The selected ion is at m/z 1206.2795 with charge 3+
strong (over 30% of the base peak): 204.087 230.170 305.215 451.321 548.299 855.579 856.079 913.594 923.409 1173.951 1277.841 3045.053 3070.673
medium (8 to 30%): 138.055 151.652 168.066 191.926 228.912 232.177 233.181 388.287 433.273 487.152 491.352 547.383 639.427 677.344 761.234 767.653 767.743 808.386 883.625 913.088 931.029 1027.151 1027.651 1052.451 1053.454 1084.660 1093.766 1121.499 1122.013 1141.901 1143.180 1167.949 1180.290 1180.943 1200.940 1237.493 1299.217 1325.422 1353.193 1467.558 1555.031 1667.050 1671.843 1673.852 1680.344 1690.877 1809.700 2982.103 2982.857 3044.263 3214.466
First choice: (tmtpro)-QDEMDES(ph)DDDLDDK(tmtpro)PSPIK(tmtpro)K(tmtpro) [99%]
Protein: Arf-GAP with SH3 domain, ANK repeat and PH domain-containing protein 1 (Asap1, Q9QWY8); Measured neutral mass: 3615.817 Da; Residues the ladder does not order: S7-D9, L11-D12, P15-S16, P17-I18
Labelled peaks:
ion	m/z
y1	451.321
y2	883.625
y4	1093.766
y4++	547.383
y6	1277.841
y6++	639.427
y7++	855.579
y8++	913.088
y10++	1027.151
y11++	1084.660
b1	433.273
b2	548.299
b3	677.344
b4	808.386
b5	923.409
b6	1052.451
b13-H3PO4	1809.700
b14-H3PO4++	1121.499
cleaved tag	305.215
y7++ isotope	856.079
y8++ isotope	913.594
y10++ isotope	1027.651
b6 isotope	1053.454

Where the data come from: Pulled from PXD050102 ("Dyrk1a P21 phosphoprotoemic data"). Sample origin: Mus musculus. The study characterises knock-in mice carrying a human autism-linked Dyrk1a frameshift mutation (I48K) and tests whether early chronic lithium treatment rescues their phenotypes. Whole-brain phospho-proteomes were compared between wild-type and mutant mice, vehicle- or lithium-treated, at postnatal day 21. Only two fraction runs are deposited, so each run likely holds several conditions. Sample details: material: whole brain; time: postnatal day 21; extract: phosphopeptide immunoaffinity enrichment. Cleavage enzyme: trypsin. Fragmentation: HCD; instrument: Orbitrap Fusion.